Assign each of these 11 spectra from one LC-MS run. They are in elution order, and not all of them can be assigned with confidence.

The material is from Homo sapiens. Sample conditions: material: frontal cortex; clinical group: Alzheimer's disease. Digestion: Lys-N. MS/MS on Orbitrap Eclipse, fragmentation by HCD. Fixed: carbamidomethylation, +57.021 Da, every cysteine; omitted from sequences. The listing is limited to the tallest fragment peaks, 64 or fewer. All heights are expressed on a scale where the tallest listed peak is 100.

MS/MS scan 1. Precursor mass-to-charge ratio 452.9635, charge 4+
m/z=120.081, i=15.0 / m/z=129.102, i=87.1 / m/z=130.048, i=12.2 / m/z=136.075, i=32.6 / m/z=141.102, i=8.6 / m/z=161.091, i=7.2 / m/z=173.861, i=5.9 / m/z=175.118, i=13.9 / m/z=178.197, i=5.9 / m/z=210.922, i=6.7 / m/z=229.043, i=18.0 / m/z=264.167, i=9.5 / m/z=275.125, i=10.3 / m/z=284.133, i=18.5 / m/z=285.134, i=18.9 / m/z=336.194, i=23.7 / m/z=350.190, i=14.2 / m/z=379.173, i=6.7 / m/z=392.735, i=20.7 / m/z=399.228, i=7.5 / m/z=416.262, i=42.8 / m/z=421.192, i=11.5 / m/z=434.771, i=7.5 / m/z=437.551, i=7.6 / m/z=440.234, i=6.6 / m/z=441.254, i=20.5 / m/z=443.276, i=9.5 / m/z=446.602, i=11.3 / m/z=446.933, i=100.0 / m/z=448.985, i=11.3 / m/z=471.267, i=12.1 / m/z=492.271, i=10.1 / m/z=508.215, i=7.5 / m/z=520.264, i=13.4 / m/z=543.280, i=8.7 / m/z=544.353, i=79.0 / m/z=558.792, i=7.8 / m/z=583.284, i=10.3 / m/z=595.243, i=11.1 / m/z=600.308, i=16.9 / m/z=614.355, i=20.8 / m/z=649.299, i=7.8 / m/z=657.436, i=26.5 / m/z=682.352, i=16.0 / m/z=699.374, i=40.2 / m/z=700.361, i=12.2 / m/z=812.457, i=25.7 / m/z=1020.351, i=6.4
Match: KLEEAEKAADESERGM[Oxidation]
Reliability: highly likely
Other candidates: none in contention
Formula: C72H121N21O31S
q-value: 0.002
Observed mass: 1807.825 Da
Peak assignments:
y3 +RGM[Oxidation]: 379.17
y4 +E: 508.22
y5 +S: 595.24
b6: 700.36
b10^2+: 543.28
b6-H2O: 682.35
Probably co-isolated: KARDEVIKQLR/3 at m/z 452.61, with y1 175.12, y3 416.26, b4 471.27, y4 544.35, b5 600.31, y5 657.44, b6 699.37, b7 812.46

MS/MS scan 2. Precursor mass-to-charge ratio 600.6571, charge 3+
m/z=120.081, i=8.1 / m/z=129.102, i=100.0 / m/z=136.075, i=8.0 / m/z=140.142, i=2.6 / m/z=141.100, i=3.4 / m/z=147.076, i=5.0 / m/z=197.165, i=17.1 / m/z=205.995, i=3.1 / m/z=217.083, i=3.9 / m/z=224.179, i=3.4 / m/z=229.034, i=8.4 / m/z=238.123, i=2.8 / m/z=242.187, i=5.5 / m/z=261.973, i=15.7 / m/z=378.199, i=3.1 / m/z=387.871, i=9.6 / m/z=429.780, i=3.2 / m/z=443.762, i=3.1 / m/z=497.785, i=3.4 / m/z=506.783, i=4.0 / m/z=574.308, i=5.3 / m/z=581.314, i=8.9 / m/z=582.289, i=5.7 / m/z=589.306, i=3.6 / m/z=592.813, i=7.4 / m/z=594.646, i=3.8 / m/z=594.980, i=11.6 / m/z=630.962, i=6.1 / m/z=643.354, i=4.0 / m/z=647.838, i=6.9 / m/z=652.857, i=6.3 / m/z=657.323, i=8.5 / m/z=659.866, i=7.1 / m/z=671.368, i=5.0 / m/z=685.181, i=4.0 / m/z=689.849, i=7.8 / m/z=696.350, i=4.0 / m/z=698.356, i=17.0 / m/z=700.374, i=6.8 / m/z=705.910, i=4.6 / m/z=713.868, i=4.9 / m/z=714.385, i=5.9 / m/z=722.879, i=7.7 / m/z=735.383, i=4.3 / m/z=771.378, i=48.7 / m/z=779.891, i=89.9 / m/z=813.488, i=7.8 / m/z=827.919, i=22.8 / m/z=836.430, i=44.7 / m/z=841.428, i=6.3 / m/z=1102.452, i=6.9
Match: KIYTFNQSRYPRIN
Reliability: highly likely
Other candidates: none in contention
Formula: C82H126N24O22
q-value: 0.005
Organism: Homo sapiens
Observed mass: 1798.949 Da
Peak assignments:
y9^2+: 574.31
y10^2+ +F: 647.84
y11^2+ +T: 698.36
y12^2+ +Y: 779.89
y13^2+ +I: 836.43
b2 +KI: 242.19
y11-NH3^2+: 689.85
y12-NH3^2+: 771.38
y13-NH3^2+: 827.92
b2-H2O: 224.18
p-H2O^3+: 594.65
p-NH3^3+: 594.98
F immonium: 120.08
Y immonium: 136.08

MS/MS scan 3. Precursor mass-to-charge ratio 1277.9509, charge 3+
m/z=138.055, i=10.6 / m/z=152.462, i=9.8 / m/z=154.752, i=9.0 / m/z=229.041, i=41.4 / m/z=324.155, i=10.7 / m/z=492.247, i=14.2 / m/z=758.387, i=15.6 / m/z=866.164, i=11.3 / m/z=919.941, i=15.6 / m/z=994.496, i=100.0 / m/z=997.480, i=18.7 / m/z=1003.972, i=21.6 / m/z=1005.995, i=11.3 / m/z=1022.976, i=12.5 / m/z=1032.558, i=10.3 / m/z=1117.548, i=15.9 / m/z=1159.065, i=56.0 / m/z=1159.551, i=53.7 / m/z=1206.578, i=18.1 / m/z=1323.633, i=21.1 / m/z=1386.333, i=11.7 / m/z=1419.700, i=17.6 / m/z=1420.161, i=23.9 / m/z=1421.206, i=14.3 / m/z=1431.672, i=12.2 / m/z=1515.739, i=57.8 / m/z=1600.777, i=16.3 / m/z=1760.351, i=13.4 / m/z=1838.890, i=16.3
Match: KEATADQGSRLESAAPPEPAPEPAPQPDPRPDSQPTP
Reliability: about even
Other candidates: none in contention
Observed mass: 3830.831 Da
Peak assignments:
y9: 994.50
y11 +PD: 1206.58
y13 +PQ: 1431.67
y19^2+: 997.48
y22^2+ +PPE: 1159.07
b15: 1515.74
b15^2+: 758.39
b18 +PPE: 1838.89
b18^2+: 919.94
b28^2+: 1419.70
int PPE: 324.16
int PPEPA: 492.25

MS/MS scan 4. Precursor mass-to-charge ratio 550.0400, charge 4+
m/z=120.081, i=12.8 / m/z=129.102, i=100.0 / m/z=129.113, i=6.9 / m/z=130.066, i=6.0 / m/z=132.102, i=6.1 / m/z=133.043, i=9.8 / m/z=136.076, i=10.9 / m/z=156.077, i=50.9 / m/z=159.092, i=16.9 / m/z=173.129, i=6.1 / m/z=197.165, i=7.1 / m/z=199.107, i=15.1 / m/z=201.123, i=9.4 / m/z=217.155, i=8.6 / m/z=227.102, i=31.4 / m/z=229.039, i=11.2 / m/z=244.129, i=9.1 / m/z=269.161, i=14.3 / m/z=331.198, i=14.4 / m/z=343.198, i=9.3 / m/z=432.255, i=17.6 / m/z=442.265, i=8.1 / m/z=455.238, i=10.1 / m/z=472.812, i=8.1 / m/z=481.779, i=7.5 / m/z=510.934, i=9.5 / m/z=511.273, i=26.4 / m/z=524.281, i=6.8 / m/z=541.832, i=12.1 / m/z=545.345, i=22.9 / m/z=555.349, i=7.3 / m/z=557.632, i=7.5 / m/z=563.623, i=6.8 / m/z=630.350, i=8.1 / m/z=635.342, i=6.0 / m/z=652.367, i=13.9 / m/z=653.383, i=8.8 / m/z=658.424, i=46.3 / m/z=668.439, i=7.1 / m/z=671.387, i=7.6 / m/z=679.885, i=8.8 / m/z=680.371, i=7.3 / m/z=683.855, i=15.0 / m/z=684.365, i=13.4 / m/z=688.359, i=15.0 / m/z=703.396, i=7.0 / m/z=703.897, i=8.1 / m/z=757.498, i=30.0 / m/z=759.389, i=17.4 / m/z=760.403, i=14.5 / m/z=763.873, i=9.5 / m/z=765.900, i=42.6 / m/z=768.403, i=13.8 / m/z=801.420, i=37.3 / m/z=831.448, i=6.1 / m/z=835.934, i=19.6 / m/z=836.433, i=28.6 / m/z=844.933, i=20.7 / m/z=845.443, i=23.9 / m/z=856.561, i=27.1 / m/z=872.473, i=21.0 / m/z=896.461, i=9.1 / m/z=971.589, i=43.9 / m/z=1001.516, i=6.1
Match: KKALETCGGDLKQAEIWLH
Reliability: highly likely
Other candidates: none in contention
Formula: C97H157N27O29S
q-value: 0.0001
Organism: Homo sapiens
Observed mass: 2196.131 Da
Peak assignments:
y1 +H: 156.08
y2 +L: 269.16
y3 +W: 455.24
y6 +AEI: 768.40
y7 +Q: 896.46
y12^2+: 683.86
y13^2+ +C: 763.87
b2^2+ +KK: 129.10
C(cam) immonium: 133.04
W immonium: 159.09
Probably co-isolated: KDVVILGRSL/2 at m/z 550.34, with y1 132.10, b2 244.13, b3 343.20, y4 432.26, b4 442.27, b5 555.35, y6 658.42, y8 856.56, y9 971.59

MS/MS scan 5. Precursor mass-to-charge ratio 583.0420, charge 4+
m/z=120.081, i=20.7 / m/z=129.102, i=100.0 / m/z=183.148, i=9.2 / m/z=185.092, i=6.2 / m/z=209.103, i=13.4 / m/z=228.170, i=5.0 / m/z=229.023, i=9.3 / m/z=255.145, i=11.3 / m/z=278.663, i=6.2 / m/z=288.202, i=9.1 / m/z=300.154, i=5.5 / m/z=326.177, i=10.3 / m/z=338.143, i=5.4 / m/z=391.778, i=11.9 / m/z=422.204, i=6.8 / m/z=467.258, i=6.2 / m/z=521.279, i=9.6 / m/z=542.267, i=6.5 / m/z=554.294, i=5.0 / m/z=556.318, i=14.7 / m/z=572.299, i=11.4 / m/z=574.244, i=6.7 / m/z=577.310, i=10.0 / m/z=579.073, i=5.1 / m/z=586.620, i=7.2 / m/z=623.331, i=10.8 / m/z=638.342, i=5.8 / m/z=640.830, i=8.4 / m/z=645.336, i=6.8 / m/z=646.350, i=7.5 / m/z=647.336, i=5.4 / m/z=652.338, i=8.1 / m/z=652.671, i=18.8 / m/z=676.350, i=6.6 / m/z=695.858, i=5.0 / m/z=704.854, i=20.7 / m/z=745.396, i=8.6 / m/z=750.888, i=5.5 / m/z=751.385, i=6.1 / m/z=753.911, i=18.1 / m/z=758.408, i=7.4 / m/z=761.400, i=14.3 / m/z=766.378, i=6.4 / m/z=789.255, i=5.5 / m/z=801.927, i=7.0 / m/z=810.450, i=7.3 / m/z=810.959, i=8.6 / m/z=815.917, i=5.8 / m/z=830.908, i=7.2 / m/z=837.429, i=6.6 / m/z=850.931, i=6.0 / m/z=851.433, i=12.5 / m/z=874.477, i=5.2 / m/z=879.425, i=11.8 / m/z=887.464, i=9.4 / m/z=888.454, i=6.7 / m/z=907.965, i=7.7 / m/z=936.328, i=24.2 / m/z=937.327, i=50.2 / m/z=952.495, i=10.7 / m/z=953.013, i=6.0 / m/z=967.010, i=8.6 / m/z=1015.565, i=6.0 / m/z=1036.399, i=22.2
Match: KSAPTSPCDQEIKELENNIR
Reliability: highly likely
Other candidates: none in contention
Formula: C96H161N29O36S
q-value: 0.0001
Organism: Homo sapiens
Observed mass: 2328.139 Da
Peak assignments:
y2 +IR: 288.20
y5 +ENN: 645.34
y6 +L: 758.41
y7 +E: 887.46
y8 +K: 1015.57
y12^2+: 750.89
y13^2+ +C: 830.91
y14^2+ +P: 879.43
y14^3+: 586.62
b6: 572.30
y9-NH3^2+: 556.32
b5-H2O: 467.26
b6-H2O: 554.29
b7-NH3: 652.34
b7-H2O^2+: 326.18
y12^2+ M+1: 751.39

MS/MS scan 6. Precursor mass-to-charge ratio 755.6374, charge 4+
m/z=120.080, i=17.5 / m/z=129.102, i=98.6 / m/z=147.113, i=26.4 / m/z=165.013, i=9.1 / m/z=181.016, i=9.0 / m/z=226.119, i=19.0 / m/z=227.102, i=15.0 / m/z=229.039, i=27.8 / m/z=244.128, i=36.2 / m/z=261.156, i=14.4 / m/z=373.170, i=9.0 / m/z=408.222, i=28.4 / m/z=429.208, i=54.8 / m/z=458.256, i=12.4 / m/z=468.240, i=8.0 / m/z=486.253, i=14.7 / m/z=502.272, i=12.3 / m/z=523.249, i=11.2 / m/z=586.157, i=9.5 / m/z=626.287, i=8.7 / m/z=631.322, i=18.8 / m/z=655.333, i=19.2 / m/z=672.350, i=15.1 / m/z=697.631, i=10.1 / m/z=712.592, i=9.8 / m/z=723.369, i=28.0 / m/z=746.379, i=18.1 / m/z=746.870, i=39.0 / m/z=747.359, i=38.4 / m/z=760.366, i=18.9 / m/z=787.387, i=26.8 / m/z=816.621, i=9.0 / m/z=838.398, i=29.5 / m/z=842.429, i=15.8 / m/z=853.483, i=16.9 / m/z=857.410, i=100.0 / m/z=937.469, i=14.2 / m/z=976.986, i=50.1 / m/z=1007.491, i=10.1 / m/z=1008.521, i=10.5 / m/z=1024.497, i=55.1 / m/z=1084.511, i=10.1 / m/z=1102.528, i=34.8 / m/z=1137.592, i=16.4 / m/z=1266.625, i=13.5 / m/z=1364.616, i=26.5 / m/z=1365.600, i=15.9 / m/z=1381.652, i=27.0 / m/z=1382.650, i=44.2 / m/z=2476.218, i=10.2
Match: KEPTQAVVEEQVLDKEEPLPEEQRQA
Reliability: highly likely
Other candidates: none in contention
Formula: C129H211N35O48
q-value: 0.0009
Organism: Homo sapiens
Observed mass: 3018.520 Da
Peak assignments:
y4: 502.27
y5 +E: 631.32
y6 +E: 760.37
y7 +P: 857.41
y7^2+: 429.21
b6: 655.33
b8 +VV: 853.48
b17^2+: 976.99
int DKE: 373.17
int LDKE: 486.25

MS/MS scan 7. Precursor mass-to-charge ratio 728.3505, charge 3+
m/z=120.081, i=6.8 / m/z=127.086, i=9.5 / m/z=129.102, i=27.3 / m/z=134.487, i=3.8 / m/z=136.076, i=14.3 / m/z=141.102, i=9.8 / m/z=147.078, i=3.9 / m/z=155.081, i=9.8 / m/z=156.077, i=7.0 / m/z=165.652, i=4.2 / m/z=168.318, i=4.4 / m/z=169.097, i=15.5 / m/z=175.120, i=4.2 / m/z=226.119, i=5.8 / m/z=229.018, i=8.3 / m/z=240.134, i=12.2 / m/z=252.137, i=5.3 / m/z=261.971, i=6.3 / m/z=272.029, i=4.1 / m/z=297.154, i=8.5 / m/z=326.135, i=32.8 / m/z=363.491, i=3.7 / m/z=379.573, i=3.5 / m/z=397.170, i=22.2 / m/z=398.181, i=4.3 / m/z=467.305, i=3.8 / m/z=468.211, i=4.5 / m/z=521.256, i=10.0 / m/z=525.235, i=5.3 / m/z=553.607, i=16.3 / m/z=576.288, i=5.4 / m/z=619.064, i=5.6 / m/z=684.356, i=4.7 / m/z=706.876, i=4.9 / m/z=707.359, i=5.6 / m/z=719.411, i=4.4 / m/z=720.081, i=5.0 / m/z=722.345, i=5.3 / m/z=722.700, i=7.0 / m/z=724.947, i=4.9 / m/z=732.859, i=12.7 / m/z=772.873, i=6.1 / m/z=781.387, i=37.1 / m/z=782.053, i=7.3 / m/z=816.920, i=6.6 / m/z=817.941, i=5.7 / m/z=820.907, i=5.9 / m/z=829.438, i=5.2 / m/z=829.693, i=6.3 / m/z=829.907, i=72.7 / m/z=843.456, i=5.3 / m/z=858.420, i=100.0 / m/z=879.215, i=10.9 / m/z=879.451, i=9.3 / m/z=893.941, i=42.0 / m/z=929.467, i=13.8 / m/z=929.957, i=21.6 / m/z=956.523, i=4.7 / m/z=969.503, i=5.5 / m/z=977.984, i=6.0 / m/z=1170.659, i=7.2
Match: [Acetyl]-ADPAAGPPPSEGEESTVRFAR
Reliability: highly likely
Other candidates: none in contention
Formula: C93H143N27O34
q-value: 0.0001
Organism: Homo sapiens
Observed mass: 2182.030 Da
Peak assignments:
y1 +R: 175.12
y10^2+: 576.29
y13^2+ +PSE: 732.86
y14^2+ +P: 781.39
y15^2+ +P: 829.91
y16^2+ +G: 858.42
y17^2+ +A: 893.94
y18^2+ +A: 929.47
y19^2+ +P: 977.98
b3 +[Acetyl]-ADP: 326.14
b4 +A: 397.17
b5 +A: 468.21
b6 +G: 525.24
y14-NH3^2+: 772.87
y15-H2O^2+: 820.91
p-H2O^3+: 722.35
int GP-CO: 127.09
int PA-CO: 141.10
int GP: 155.08
int PA: 169.10
int AGP: 226.12
int PAA: 240.13
int GPP: 252.14
int PAAG: 297.15
F immonium: 120.08

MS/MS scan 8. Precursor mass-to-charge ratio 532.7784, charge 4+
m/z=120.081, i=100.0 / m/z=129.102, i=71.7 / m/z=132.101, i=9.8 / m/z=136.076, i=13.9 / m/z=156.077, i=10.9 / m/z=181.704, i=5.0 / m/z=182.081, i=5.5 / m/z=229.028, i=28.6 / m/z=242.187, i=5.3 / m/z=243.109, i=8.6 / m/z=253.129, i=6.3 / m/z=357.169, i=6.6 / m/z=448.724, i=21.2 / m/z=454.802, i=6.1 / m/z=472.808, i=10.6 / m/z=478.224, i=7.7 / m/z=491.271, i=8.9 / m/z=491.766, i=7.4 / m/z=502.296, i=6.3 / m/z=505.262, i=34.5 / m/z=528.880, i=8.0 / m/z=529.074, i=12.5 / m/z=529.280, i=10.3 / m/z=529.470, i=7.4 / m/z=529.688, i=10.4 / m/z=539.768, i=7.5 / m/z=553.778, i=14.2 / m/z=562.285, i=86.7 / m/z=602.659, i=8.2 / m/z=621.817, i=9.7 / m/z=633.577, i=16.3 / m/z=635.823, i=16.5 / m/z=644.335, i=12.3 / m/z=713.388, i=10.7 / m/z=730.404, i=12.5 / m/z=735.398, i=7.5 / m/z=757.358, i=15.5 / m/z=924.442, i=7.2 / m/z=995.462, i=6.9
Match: KACPRPEGLNFQDLKNQL
Reliability: highly likely
Other candidates: none in contention
Formula: C92H150N28O28S
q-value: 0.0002
Organism: Homo sapiens
Observed mass: 2127.084 Da
Peak assignments:
y1 +L: 132.10
y4 +KNQ: 502.30
y6 +DL: 730.40
b8^2+: 448.72
b9^2+ +L: 505.26
b10^2+ +N: 562.29
b11^2+ +F: 635.82
b13^2+ +QD: 757.36
y6-NH3: 713.39
b10-NH3^2+: 553.78
int LK: 242.19
int NQ: 243.11
F immonium: 120.08

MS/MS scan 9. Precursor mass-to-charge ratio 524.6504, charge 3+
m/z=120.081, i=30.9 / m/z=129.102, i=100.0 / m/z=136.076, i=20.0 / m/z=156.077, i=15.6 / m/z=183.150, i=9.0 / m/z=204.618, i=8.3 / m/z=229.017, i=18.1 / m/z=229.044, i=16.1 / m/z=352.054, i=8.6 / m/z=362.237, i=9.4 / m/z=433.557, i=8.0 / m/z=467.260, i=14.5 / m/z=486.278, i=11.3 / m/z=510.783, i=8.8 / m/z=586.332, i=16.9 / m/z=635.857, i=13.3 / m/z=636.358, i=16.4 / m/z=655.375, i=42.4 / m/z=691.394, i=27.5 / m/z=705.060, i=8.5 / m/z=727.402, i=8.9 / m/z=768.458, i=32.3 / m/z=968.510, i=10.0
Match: KLQVDALIDTIKKS
Reliability: highly likely
Other candidates: none in contention
Formula: C70H126N18O22
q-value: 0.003
Organism: Homo sapiens
Observed mass: 1570.929 Da
Peak assignments:
y3 +KKS: 362.24
y6 +DTI: 691.39
b6: 655.38
b7 +L: 768.46

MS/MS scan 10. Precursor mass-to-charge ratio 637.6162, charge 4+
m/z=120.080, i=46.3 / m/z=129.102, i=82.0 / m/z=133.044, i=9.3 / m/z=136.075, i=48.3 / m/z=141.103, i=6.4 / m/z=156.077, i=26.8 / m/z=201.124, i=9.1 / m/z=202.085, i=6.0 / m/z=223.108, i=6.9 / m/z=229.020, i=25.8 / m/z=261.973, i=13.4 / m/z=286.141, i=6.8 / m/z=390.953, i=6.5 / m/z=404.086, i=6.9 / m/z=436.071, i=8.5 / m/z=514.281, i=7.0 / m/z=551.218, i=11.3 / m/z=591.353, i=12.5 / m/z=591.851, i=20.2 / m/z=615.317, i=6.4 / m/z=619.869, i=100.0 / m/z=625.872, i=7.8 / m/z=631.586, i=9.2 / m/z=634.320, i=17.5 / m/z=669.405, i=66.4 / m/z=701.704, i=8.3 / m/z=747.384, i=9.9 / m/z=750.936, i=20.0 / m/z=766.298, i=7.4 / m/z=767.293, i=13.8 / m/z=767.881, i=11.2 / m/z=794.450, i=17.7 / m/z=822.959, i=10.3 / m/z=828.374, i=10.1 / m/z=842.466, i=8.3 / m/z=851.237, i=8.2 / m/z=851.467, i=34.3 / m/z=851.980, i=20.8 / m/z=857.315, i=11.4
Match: KVKYVDLGGSYVGPTQNRILRLA
Reliability: highly likely
Other candidates: none in contention
Formula: C115H191N33O32
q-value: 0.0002
Organism: Homo sapiens
Observed mass: 2546.436 Da
Peak assignments:
y10^2+: 591.35
y11^2+ +G: 619.87
y12^2+ +V: 669.41
y13^2+ +Y: 750.94
y14^2+ +S: 794.45
y15^2+ +G: 822.96
y16^2+ +G: 851.47
y16-H2O^2+: 842.47
int DLG: 286.14
Y immonium: 136.08

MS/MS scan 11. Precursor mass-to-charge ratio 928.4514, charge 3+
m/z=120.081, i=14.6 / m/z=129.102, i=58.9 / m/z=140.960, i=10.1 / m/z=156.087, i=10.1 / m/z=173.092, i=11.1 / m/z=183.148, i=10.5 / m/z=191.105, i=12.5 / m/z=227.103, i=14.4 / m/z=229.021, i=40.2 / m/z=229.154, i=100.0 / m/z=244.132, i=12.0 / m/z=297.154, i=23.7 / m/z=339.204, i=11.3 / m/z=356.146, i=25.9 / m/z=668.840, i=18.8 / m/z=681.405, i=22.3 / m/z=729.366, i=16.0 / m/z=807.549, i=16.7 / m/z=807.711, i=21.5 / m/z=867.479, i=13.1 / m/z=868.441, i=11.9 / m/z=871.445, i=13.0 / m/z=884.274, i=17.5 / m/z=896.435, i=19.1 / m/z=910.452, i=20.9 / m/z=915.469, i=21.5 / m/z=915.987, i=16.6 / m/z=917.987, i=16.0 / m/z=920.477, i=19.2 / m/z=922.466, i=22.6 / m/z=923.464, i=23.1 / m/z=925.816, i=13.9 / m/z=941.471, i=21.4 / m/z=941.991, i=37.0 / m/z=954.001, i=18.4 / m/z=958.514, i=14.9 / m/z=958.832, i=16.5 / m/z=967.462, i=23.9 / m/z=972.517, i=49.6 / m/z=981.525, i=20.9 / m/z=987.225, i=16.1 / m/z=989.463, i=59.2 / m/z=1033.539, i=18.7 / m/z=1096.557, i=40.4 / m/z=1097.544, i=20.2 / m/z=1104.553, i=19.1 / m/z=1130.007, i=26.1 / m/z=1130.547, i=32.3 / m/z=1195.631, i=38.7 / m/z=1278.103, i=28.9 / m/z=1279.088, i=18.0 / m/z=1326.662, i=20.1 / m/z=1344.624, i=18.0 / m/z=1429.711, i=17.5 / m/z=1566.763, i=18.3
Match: KLNFNGEGEPEELMVDNWRPAQPL
Reliability: highly likely
Other candidates: none in contention
Formula: C123H187N33O39S
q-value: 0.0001
Organism: Homo sapiens
Observed mass: 2782.332 Da
Peak assignments:
y2 +PL: 229.15
y6: 681.41
y7 +W: 867.48
y8 +N: 981.53
y9 +D: 1096.56
y10 +V: 1195.63
y11 +M: 1326.66
b9: 989.46
b12 +PEE: 1344.62
b19^2+: 1130.01
b22^2+ +PAQ: 1278.10
b3-NH3: 339.20
p-H2O^3+: 922.47
int PAQ: 297.15
int EPE: 356.15
F immonium: 120.08